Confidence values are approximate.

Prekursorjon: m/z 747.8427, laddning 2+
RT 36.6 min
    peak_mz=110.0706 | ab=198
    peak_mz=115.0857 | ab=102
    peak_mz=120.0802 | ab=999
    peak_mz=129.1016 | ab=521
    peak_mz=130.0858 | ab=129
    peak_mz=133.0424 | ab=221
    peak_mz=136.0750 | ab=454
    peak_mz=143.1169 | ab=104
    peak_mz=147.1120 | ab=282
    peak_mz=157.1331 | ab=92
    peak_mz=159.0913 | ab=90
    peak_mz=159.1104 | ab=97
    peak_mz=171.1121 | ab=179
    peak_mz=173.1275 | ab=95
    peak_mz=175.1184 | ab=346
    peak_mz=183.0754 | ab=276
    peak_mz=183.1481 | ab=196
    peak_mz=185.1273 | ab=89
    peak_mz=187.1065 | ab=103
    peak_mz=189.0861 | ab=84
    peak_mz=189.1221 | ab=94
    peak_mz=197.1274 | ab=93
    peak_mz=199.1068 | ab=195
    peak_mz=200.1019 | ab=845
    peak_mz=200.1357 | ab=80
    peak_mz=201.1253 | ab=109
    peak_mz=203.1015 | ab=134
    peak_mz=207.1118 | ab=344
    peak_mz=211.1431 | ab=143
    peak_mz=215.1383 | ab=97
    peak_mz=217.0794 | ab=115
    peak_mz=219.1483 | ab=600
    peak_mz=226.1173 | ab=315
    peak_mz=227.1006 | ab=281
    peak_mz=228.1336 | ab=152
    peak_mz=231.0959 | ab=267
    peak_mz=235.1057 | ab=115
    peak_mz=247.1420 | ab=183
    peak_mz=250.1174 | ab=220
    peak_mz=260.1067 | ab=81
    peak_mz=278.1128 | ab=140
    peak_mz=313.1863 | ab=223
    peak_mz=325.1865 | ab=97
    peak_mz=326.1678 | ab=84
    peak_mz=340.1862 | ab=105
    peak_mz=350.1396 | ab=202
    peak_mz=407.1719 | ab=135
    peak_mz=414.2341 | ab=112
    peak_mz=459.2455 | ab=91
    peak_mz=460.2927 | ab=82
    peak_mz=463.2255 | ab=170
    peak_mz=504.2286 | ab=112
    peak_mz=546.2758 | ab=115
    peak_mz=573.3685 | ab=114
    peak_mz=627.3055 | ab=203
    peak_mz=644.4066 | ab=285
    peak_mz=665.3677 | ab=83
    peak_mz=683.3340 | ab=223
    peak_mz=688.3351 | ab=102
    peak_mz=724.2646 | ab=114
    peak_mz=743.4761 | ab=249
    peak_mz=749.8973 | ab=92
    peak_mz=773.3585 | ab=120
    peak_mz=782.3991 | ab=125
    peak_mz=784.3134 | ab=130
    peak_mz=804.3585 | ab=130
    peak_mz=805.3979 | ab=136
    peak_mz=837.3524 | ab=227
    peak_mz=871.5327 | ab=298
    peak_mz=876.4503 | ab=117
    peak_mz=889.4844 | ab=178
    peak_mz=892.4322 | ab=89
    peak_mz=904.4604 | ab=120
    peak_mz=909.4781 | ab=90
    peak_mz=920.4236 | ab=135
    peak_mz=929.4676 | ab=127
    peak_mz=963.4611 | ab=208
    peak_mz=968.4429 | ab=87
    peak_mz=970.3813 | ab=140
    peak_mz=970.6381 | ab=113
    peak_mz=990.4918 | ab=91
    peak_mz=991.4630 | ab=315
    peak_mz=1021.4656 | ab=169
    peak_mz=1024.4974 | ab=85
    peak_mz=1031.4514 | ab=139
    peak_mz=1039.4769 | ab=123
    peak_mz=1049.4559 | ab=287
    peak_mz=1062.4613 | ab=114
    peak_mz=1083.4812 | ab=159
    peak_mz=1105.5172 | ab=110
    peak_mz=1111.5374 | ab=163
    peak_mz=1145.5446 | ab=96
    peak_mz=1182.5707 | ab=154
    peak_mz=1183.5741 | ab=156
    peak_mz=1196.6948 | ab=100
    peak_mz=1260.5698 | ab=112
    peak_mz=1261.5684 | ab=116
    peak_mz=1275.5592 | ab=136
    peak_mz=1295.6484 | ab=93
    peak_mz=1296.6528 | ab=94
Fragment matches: 175.1184 = y1 | 546.2758 = y4 | 683.3340 = y5 | 782.3991 = y6 | 929.4676 = y7 | 1145.5446 = y9 | 1260.5698 = y10 | 235.1057 = b2 | 207.1118 = a2 | 110.0706 = Imm-H | 120.0802 = Imm-F | 159.0913 = Imm-W | 1261.5684 = y10 isotope
Peptide call: SFDSEFVHNAWR
Probability: 90%
Molecular formula: C68H91N19O20
Calculated monoisotopic mass: 1493.6688 Da
Matched intensity: 17%
Cleavages seen: 7 of 11
Precursor neutral mass: 1493.671 Da

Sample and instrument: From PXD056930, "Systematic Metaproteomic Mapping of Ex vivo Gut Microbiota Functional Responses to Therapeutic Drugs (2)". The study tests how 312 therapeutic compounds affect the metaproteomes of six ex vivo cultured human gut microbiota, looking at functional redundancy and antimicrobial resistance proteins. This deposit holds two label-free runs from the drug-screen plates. Sample details: organism: human gut metagenome; material: feces (ex vivo cultured gut microbiota). Enzymatic digestion was performed using trypsin. Fragmentation: HCD; instrument: Orbitrap Exploris 480.